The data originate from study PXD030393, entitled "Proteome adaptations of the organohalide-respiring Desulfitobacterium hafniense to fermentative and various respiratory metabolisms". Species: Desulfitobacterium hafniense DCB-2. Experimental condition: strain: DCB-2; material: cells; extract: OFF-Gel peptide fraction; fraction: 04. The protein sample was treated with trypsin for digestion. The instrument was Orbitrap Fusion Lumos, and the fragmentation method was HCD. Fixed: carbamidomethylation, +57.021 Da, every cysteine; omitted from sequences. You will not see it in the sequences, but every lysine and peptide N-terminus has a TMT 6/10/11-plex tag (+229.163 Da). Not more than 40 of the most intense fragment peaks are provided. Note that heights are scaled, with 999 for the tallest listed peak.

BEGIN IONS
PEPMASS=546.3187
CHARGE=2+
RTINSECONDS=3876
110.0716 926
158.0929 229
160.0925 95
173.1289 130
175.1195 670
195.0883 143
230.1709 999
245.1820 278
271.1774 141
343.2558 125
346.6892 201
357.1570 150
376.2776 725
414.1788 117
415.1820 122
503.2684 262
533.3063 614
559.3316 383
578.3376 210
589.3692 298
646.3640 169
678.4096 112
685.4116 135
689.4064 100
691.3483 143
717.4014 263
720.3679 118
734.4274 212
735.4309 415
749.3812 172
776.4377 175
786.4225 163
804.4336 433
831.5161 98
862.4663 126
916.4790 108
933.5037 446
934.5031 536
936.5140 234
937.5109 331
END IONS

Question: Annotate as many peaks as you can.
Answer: [(175.1195, "y1"), (533.3063, "y5"), (749.3812, "y7"), (343.2558, "b1"), (559.3316, "b3"), (646.3640, "b4"), (717.4014, "b5"), (804.4336, "b6"), (158.0929, "y1-NH3"), (271.1774, "y2-NH3"), (786.4225, "b6-H2O"), (689.4064, "a5"), (776.4377, "a6"), (230.1709, "tag ion")]

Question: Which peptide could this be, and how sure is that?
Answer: LTDSASIR
Chance of being right: 99%